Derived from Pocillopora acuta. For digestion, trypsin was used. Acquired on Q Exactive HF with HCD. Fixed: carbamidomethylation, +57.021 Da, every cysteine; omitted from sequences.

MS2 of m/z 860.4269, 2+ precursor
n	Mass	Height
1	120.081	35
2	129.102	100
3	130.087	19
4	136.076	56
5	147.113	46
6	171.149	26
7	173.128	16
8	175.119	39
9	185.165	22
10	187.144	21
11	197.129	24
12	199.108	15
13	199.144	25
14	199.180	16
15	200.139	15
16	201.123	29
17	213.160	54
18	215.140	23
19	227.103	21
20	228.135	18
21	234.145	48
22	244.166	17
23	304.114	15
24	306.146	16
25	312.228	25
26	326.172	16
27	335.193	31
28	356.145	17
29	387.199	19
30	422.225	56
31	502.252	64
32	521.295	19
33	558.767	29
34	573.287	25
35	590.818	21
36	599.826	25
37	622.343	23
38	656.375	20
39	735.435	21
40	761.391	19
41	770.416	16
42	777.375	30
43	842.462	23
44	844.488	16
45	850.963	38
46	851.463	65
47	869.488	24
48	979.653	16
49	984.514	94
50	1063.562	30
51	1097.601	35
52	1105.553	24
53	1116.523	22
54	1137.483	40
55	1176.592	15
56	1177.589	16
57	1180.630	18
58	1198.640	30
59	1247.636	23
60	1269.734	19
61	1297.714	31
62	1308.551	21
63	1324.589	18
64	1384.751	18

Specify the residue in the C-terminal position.
Residue: lysine (K).

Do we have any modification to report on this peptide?
Negative.

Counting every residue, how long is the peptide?
Residue count: 16.

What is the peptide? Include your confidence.
ITEEAANTLGFAPEEK
Probability correct: 0.99

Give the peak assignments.
y1-H2O+ 129.102; y4+ 502.252; y1+ 147.113; F immonium 120.081; y7+ 777.375; y5+ 573.287; b2-H2O+ 197.129; y10+ 1105.553; b2+ 215.140; y12+ 1247.636; a2+ 187.144; y1-NH3+ 130.087; y11+ isotope 1177.589; b3-H2O+ 326.172; y11+ 1176.592

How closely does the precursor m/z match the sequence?
The calculated m/z equals 860.4254; accordingly, the error equals +1.7 ppm.